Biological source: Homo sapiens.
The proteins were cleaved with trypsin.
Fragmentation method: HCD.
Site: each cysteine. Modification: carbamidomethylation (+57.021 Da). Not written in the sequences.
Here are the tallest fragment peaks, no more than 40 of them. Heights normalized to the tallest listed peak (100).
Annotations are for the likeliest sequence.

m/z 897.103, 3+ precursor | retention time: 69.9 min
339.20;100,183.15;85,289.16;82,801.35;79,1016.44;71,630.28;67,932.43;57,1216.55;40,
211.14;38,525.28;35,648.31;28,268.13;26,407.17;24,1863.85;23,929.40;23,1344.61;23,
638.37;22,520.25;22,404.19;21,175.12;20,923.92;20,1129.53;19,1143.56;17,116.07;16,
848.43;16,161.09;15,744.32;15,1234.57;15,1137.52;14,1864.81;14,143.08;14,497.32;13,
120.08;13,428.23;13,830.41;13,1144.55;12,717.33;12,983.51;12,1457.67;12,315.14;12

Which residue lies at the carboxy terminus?
R, that is, arginine.

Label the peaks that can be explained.
175.12,y1
289.16,y2
404.19,y3
630.28,y5
744.32,y6
801.35,y7
929.40,y8
1016.44,y9
1129.53,y10
1216.55,y11
1344.61,y12
1863.85,y17
932.43,y17(2+)
1143.56,b21(2+)
923.92,y17-NH3(2+)
1137.52,y20-NH3(2+)
268.13,b3-H2O
161.09,a2
183.15,int(PI-CO)
211.14,int(PI)
315.14,int(QW)
339.20,int(PIQ)
407.17,int(PGHD)
428.23,int(IQW)
520.25,int(PGHDL)
525.28,int(PIQW)
638.37,int(PIQWL)
648.31,int(PGHDLQ)

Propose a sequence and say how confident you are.
1. STPIQWLPGHDLQSLSQGNPEN(+0.98)NR [probable, 95%]

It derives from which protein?
Testis-specific Y-encoded-like protein 5 (TSPYL5, Q86VY4), residues 325 to 348.

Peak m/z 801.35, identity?
m/z: 801.35 | Ion: y7 | Description: the last 7 residues (GNPENNR), charge 1+